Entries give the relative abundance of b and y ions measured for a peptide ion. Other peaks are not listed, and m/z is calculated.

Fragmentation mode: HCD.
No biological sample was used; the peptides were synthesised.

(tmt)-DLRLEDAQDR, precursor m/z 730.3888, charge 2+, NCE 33
175.119 32% y1
345.197 8% b1
458.281 1% b2
486.272 3% b6²⁺
489.242 36% y4
501.752 1% y8²⁺
558.294 100% y9²⁺
585.819 1% b8²⁺
604.269 4% y5
614.382 2% b3
643.333 11% b9²⁺
733.311 2% y6
846.395 4% y7
856.509 2% b5
971.536 18% b6
1115.580 1% y9
1285.659 10% b9

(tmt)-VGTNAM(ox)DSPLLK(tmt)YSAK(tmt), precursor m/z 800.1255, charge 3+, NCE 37
329.239 38% b1
376.276 31% y1
386.260 15% b2
447.313 20% y2
487.308 15% b3
527.837 23% y5²⁺
534.345 41% y3
584.379 20% y6²⁺
601.351 26% b4
640.921 2% y7²⁺
672.388 25% b5
689.447 49% y8²⁺
697.408 58% y4
732.963 100% y9²⁺
790.477 15% y10²⁺
851.484 7% b12²⁺
863.994 1% y11²⁺
933.016 2% b13²⁺
934.450 14% b7
976.532 2% b14²⁺
1012.050 3% b15²⁺
1021.482 7% b8
1035.569 5% y15²⁺
1054.666 21% y5
1344.703 1% b11
1377.887 9% y8
1464.919 4% y9
1579.946 3% y10

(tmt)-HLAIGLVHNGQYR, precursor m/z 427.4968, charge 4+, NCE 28
175.119 13% y1
184.118 10% b1²⁺
240.660 27% b2²⁺
276.179 26% b3²⁺
332.721 3% b4²⁺
338.182 4% y2
357.561 4% b8³⁺
361.232 18% b5²⁺
367.229 100% b1
387.686 35% y6²⁺
395.575 2% b9³⁺
417.774 6% b6²⁺
437.220 16% y7²⁺
457.268 1% b11³⁺
467.308 1% b7²⁺
480.313 24% b2
493.762 6% y8²⁺
522.273 62% y9²⁺
523.262 29% y4
551.350 36% b3
578.815 36% y10²⁺
614.333 15% y11²⁺
637.305 40% y5
664.434 2% b4
721.456 10% b5
774.364 27% y6
834.540 5% b6
873.433 8% y7
1043.538 4% y9

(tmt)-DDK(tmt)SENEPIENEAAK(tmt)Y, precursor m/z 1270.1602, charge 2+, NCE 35
345.197 30% b1
460.224 50% b2
539.339 70% y2
610.376 50% y3
681.413 60% y4
810.456 30% y5
817.482 30% b3
865.436 20% b11²⁺
904.514 30% b4
924.499 50% y6
929.957 20% b12²⁺
965.476 20% b13²⁺
1033.557 40% b5
1040.552 80% y14²⁺
1053.541 20% y7
1098.065 80% y15²⁺
1147.599 30% b6
1179.623 100% b15²⁺
1263.678 100% y9
1276.642 80% b7

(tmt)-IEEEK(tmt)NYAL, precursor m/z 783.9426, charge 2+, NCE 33
203.139 1% y2
343.254 34% b1
472.297 23% b2
544.324 19% b5²⁺
601.339 64% b3
682.877 84% b7²⁺
718.395 100% b8²⁺
730.382 16% b4
837.503 14% y5
966.546 8% y6
1087.640 1% b5
1095.588 9% y7
1201.683 1% b6
1224.631 20% y8

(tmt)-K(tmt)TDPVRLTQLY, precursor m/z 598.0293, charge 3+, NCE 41
182.081 8% y1
294.218 3% b1²⁺
295.165 3% y2
344.742 2% b2²⁺
402.255 100% b3²⁺
450.781 7% b4²⁺
500.316 14% b5²⁺
578.366 2% b6²⁺
587.428 1% b1
634.908 1% b7²⁺
685.432 4% b8²⁺
749.461 6% b9²⁺
793.457 2% y6
803.503 14% b3
989.578 67% y8
999.624 1% b5
1104.605 1% y9
1205.652 3% y10

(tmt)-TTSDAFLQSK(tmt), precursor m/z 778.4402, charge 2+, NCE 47
331.218 40% b1
376.276 27% y1
432.266 15% b2
463.308 28% y2
519.298 8% b3
591.366 10% y3
634.325 100% b4
704.450 6% y4
705.362 34% b5
851.519 2% y5
852.430 16% b6
922.556 3% y6
965.514 3% b7

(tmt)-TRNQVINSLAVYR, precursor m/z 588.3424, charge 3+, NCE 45
175.119 100% y1
244.163 10% b2²⁺
301.185 12% b3²⁺
331.218 6% b1
338.182 9% y2
354.706 3% y6²⁺
365.214 13% b4²⁺
414.748 13% b5²⁺
437.251 6% y3
471.290 13% b6²⁺
487.319 5% b2
508.288 16% y4
528.312 32% b7²⁺
571.828 26% b8²⁺
601.362 22% b3
621.372 12% y5
628.370 11% b9²⁺
663.888 5% b10²⁺
708.404 11% y6
729.421 8% b4
794.954 5% b12²⁺
822.447 23% y7
828.489 5% b5
935.531 17% y8
1034.599 5% y9
1142.648 8% b8

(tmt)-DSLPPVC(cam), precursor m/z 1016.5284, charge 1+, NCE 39
179.048 25% y1
278.117 12% y2
345.197 57% b1
375.170 34% y3
432.229 100% b2
472.222 42% y4
545.313 22% b3
642.366 6% b4

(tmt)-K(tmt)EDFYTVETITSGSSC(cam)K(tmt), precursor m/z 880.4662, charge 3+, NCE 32
376.276 19% y1
416.252 44% b3²⁺
427.716 4% y6²⁺
478.239 6% y7²⁺
489.787 11% b4²⁺
534.781 3% y8²⁺
536.306 16% y2
571.318 21% b5²⁺
621.842 55% b6²⁺
623.338 21% y3
671.376 45% b7²⁺
710.370 21% y4
716.471 3% b2
735.898 100% b8²⁺
767.392 48% y5
786.422 98% b9²⁺
831.498 7% b3
842.964 18% b10²⁺
854.424 61% y6
893.487 16% b11²⁺
955.472 83% y7
1009.030 3% b14²⁺
1068.556 17% y8
1141.629 6% b5
1169.603 14% y9
1242.677 7% b6
1298.646 12% y10
1341.745 5% b7
1397.714 4% y11
1470.788 3% b8

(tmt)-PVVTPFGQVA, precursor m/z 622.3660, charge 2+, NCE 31
189.123 13% y2
426.291 9% b2
525.360 32% b3
626.407 100% b4
870.529 25% b6
927.550 20% b7
1055.609 55% b8

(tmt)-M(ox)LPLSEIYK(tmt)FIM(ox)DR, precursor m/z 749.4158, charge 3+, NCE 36
175.119 100% y1
290.146 10% y2
377.206 28% b1
437.181 3% y3
490.290 25% b2
527.799 2% y6²⁺
550.265 2% y4
609.331 4% y7²⁺
665.873 10% y8²⁺
697.334 6% y5
730.394 3% y9²⁺
773.910 5% y10²⁺
775.457 11% b9²⁺
787.459 4% b5
830.453 2% y11²⁺
848.991 8% b10²⁺
878.979 34% y12²⁺
905.533 5% b11²⁺
916.501 14% b6
935.521 10% y13²⁺
979.051 1% b12²⁺
1029.585 4% b7
1036.564 5% b13²⁺
1192.649 1% b8
1217.655 4% y7

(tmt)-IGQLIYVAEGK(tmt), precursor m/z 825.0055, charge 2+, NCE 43
343.254 31% b1
376.276 12% y1
400.276 36% b2
433.297 28% y2
528.334 100% b3
562.340 11% y3
633.377 17% y4
641.418 57% b4
732.445 8% y5
754.502 30% b5
895.509 8% y6
917.566 13% b6
1008.593 2% y7
1016.634 3% b7
1087.671 1% b8